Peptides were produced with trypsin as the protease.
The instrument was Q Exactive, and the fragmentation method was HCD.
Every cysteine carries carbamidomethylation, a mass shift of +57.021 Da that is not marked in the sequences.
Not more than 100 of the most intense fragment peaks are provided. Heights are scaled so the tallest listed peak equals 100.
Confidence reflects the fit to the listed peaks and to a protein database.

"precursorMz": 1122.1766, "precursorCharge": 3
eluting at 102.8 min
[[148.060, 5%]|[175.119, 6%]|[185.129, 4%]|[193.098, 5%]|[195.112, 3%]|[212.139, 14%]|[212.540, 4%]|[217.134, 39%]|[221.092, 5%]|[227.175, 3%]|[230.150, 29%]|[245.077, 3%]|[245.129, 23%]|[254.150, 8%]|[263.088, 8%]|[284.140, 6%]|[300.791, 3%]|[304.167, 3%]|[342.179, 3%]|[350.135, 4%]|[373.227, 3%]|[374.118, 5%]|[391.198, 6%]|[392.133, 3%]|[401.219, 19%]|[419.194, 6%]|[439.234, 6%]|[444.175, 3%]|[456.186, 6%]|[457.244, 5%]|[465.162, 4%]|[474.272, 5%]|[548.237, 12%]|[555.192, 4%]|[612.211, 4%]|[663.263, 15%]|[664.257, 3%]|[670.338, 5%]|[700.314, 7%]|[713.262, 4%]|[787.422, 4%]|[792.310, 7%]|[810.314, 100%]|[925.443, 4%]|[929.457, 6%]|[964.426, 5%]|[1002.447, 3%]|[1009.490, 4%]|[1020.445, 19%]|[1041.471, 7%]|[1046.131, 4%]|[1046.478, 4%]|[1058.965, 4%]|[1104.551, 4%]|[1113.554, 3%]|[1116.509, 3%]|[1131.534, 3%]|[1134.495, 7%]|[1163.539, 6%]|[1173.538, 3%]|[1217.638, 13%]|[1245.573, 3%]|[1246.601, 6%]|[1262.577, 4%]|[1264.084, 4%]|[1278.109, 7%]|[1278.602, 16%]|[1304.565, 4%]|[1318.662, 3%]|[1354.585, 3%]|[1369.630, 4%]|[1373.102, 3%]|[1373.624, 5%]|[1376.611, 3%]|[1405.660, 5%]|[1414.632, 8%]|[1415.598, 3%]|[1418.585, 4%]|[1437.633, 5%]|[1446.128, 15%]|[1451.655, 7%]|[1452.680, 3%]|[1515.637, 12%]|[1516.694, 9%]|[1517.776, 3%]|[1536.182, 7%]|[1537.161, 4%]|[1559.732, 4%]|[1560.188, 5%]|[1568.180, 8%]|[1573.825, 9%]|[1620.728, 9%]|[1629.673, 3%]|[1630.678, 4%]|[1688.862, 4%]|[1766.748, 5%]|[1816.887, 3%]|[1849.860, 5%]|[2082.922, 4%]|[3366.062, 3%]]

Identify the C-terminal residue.
Glutamate, written E.

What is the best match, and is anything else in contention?
TKPFPWGDGNHTLFHNPHM[+15.9949]NPLPTGYEDE
Chance of being right: 0.99

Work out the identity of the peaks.
m/z 148.060: y1 +E
m/z 263.088: y2 +D
m/z 392.133: y3 +E
m/z 555.192: y4 +Y
m/z 612.211: y5 +G
m/z 713.262: y6 +T
m/z 810.314: y7 +P
m/z 1020.445: y9 +PL
m/z 1134.495: y10 +N
m/z 1418.585: y12 +HM[+15.9949]
m/z 1515.637: y13 +P
m/z 1629.673: y14 +N
m/z 1766.748: y15 +H
m/z 1304.565: y23^2+
m/z 1446.128: y25^2+ +PW
m/z 1568.180: y27^2+ +PF
m/z 230.150: b2 +TK
m/z 474.272: b4 +PF
m/z 929.457: b8
m/z 1849.860: b16
m/z 925.443: b16^2+
m/z 1278.109: b22^2+
m/z 1405.660: b25^2+ +PTG
m/z 245.077: y2-H2O
m/z 374.118: y3-H2O
m/z 792.310: y7-H2O
m/z 1002.447: y9-H2O
m/z 1354.585: y12-CH4SO
m/z 1437.633: y25-NH3^2+
m/z 1536.182: y27-CH4SO^2+
m/z 212.139: b2-H2O
m/z 457.244: b4-NH3
m/z 1116.509: precursor-NH3^3+
m/z 193.098: int(GY-CO)
m/z 217.134: int(PF-CO)
m/z 221.092: int(GY)
m/z 245.129: int(PF)
m/z 284.140: int(PW)
m/z 342.179: int(PFP)
m/z 350.135: int(GYE)
m/z 419.194: int(PTGY)
m/z 456.186: int(PWGD)
m/z 465.162: int(GYED)
m/z 548.237: int(PTGYE)
m/z 663.263: int(PTGYED)
m/z 700.314: int(PFPWGD)
m/z 1278.602: b22^2+ iso1
m/z 1630.678: y14 iso1

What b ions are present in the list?
b2, b4, b8, b16, b22 and b25.

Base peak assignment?
At m/z 810.314 the ion is y7, which denotes the last 7 residues (PTGYEDE), charge 1+.